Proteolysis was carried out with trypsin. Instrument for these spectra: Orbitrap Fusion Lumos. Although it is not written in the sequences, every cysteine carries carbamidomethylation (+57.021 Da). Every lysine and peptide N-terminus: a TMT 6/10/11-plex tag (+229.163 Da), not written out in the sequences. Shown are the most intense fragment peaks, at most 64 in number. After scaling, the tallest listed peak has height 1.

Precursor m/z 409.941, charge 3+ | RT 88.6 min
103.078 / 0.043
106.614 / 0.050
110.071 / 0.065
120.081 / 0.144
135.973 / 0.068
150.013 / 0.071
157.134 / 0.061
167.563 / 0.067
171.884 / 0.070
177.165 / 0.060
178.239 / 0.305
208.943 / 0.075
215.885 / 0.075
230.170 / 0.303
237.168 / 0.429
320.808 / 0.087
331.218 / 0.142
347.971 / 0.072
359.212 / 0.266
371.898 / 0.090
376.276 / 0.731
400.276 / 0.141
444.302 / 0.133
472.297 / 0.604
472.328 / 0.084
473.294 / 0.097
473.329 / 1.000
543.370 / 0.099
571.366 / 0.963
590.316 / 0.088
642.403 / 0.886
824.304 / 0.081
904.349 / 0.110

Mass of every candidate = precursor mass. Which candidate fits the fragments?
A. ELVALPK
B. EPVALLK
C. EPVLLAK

The peptide is ELVALPK (A).

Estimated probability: 0.98
Assigned peaks: 230.170 cleaved tag; 237.168 y(2)^2+; 331.218 a(1); 359.212 b(1); 376.276 y(1); 444.302 a(2); 472.297 b(2); 473.329 y(2); 543.370 a(3); 571.366 b(3); 642.403 b(4)